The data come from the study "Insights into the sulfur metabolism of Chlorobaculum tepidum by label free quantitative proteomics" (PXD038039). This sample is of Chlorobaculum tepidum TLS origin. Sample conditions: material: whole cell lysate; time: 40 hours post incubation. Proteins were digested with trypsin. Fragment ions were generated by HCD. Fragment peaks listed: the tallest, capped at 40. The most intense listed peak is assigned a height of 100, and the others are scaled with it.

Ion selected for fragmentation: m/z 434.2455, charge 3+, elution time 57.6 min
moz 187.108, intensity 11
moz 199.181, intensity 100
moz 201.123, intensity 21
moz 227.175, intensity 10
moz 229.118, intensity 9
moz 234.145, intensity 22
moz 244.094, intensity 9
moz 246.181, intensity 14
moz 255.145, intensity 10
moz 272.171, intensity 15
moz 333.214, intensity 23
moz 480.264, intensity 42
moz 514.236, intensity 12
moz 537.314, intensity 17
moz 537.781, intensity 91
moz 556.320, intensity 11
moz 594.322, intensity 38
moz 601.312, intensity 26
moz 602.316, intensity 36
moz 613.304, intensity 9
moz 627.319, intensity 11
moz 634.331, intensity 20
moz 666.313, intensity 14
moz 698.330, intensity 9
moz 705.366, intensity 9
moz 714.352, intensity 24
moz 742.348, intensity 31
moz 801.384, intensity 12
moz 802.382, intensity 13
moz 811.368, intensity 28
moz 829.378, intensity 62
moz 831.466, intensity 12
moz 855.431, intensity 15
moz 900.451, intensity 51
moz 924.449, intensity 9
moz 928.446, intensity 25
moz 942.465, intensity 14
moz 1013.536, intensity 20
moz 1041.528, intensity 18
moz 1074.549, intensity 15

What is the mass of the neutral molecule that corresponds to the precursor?
First m/z − 1.00728, then × 3: 1299.715 Da.

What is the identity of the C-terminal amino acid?
K, lysine.

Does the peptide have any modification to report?
No reportable modification.

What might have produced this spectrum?
LIDQNRVESVK, probability 99%

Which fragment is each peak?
[(199.181, "a2"), (227.175, "b2"), (246.181, "y2"), (333.214, "y3"), (480.264, "y8++"), (514.236, "int(DQNR)"), (537.781, "y9++"), (594.322, "y10++"), (831.466, "y7"), (1074.549, "y9")]

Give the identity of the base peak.
mz=199.181; ion=a2; description=the first 2 residues (LI), charge 1+, minus CO

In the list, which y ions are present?
y2, y3, y7, y8, y9 and y10.

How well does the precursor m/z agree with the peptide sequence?
Calculated m/z 434.2455 implies an error of 0.0 ppm.